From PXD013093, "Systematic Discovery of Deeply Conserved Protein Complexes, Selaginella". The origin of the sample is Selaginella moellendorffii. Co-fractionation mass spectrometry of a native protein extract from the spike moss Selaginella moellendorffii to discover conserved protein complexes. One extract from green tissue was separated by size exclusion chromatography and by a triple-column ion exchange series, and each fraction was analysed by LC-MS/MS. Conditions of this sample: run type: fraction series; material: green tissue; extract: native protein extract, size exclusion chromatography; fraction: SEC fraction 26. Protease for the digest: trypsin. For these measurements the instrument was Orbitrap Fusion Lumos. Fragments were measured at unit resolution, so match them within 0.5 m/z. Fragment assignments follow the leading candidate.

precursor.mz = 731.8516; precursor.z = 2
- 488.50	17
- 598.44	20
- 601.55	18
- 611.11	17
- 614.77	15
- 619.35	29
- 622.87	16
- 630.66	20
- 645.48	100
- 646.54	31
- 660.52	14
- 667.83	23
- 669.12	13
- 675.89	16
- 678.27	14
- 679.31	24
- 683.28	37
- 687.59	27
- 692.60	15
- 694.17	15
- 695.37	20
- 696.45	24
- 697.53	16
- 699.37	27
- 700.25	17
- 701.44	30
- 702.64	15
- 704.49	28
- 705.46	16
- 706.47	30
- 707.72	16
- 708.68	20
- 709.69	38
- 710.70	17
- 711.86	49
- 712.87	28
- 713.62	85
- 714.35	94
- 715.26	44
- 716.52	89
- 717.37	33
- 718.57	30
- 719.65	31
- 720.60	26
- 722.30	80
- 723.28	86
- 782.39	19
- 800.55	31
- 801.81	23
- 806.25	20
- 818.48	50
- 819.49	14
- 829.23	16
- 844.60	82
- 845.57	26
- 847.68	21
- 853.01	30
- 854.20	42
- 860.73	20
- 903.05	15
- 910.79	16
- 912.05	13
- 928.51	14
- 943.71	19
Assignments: 645.48 is y6 | 716.52 is y7 | 844.60 is y8 | 943.71 is y9 | 619.35 is b6 | 818.48 is b8 | 723.28 is parent-H2O++ | 646.54 is y6 13C | 717.37 is y7 13C | 819.49 is b8 13C | 845.57 is y8 13C
What it could be:
1. GETMTVQAPGSQTR, 90%
Elemental formula: C58H99N19O23S; Precursor mass error: +0.3 ppm; Intensity explained: 29%; Bond coverage: 4 of 13; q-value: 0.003; From protein: UDP-glucuronate decarboxylase (SELMODRAFT_154643, D8QXD2); Species: Selaginella moellendorffii; Order taken from the database: G1-T5, P9-R14